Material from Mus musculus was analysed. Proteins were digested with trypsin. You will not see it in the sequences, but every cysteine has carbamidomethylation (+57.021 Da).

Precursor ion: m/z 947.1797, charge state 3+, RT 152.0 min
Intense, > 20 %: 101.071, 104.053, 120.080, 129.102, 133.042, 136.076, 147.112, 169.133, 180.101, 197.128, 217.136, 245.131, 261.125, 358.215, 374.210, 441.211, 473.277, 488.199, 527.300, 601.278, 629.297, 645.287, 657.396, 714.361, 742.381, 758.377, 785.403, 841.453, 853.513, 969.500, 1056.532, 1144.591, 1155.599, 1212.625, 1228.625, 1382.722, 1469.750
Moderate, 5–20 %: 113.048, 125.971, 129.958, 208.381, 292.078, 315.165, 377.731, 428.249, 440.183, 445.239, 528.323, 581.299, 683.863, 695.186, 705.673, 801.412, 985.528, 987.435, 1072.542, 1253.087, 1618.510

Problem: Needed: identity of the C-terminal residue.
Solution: K, lysine.

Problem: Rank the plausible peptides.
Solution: LM[Oxidation]LVLAPVMCILSGIGVSQVLSTYMK
Est. probability: 99%

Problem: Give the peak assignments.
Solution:
101.071	immonium Q
104.053	immonium M
129.102	y1-H2O
133.042	immonium C(cam)
136.076	immonium Y
147.112	y1
197.128	b2-CH4SO
261.125	b2
292.078	int MC
315.165	int VSQ
374.210	b3
428.249	int SQVL
441.211	y3
473.277	b4
488.199	int PVMC
601.278	int PVMCI
629.297	y5
657.396	b6
714.361	int PVMCIL
742.381	y6
841.453	y7
853.513	b8
969.500	y8
1056.532	y9
1144.591	b10
1155.599	y10
1212.625	y11
1382.722	y13
1469.750	y14

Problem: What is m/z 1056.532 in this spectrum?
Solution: The peak at m/z 1056.532 is assigned to y9, which represents the last 9 residues (SQVLSTYMK), charge 1+.

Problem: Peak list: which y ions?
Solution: y1, y3, y5, y6, y7, y8, y9, y10, y11, y13 and y14.

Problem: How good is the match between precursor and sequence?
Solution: The calculated m/z equals 947.1783; accordingly, the error equals +1.5 ppm.